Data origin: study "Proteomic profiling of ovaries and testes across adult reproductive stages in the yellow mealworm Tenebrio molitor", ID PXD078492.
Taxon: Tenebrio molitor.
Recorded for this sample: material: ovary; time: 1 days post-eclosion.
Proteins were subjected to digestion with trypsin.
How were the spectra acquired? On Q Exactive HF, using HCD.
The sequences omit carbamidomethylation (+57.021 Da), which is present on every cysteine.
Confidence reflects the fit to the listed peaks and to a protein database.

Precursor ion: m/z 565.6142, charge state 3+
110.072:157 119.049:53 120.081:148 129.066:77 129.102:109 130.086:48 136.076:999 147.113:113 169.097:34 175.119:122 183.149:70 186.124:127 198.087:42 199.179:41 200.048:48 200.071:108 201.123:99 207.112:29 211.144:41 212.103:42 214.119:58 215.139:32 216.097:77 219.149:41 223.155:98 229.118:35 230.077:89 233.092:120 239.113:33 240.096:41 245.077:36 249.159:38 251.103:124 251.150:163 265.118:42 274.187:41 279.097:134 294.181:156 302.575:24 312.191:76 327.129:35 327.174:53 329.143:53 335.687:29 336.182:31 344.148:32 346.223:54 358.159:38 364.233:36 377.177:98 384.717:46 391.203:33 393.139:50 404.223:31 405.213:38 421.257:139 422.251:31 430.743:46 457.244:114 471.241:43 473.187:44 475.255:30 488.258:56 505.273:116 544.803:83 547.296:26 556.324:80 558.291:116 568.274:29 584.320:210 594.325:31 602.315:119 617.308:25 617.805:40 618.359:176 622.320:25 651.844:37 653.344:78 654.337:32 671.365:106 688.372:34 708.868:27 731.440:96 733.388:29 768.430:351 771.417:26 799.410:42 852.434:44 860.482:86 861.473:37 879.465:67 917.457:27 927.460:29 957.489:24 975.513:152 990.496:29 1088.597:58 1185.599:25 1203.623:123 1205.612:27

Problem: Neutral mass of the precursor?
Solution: Computed: 1693.821 Da. Method: (m/z − 1.00728) × 3.

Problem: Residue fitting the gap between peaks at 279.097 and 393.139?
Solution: Gap 114.042: asparagine (N), residue mass 114.043.

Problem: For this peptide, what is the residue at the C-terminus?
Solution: Arginine (R)

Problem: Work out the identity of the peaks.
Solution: 136.076: immonium Y, 175.119: y1, 251.103: a2, 279.097: b2, 329.143: int. DNV, 344.148: int. DLD, 358.159: int. LDE, 377.177: y3, 393.139: b3, 430.743: y7(2+), 473.187: int. DLDE, 488.258: y8(2+), 505.273: y4, 544.803: y9(2+), 602.315: y10(2+), 618.359: y5, 651.844: y11(2+), 708.868: y12(2+), 731.440: y6, 860.482: y7, 957.489: y8-H2O, 975.513: y8, 1088.597: y9, 1185.599: y10-H2O, 1203.623: y10

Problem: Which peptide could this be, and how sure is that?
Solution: YDNVDLDEILKSDR [almost certain]
Probably mixed in: HLLGYSQQPLTYFK/3 at m/z 565.64, with 147.113: y1, 251.150: b2, 294.181: y2, 364.233: b3, 421.257: b4, 457.244: y3, 558.291: y4, 584.320: b5, 768.430: y6, 799.410: b7